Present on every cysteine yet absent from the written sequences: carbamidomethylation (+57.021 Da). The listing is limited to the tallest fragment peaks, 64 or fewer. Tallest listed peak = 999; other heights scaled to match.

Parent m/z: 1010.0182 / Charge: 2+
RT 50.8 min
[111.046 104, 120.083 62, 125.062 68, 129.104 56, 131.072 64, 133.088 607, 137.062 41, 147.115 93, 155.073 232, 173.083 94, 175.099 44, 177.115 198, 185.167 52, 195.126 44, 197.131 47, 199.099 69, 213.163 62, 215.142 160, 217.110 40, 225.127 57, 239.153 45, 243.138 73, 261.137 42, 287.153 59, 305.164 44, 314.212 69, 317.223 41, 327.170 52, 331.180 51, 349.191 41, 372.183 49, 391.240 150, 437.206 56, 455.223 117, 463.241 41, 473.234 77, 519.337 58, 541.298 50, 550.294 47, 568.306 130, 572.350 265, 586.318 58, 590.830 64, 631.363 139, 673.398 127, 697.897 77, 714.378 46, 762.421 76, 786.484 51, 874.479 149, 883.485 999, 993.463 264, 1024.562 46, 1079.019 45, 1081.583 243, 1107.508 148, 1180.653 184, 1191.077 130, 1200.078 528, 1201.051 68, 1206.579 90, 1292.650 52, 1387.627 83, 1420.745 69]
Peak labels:
y_1 147.115
y_3 349.191
y_5 463.241
y_11 993.463
y_12 1107.508
y_13 1206.579
b_2 213.163
b_3 314.212
b_7 714.378
y_1-H2O 129.104
a_2 185.167
Ranking:
1) IVTLDGDVVNPGGSMTGGAMK (90%)
Precursor error: +20.1 ppm
Intensity explained: 13%
Bonds covered: 9 of 20
Protein match: Chromosome partition protein Smc (smc, A0A1D2JXC4)
Position in protein: 646-666
Stretches of unproven order: I1-V2, L4-D7, P11-T16, A19-M20

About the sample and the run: Conditions of this sample: material: bacterial cells; medium: meat simulation medium; time: exponential growth phase. Digestion of the proteins employed trypsin. Instrument: Q Exactive HF-X (fragmentation by HCD).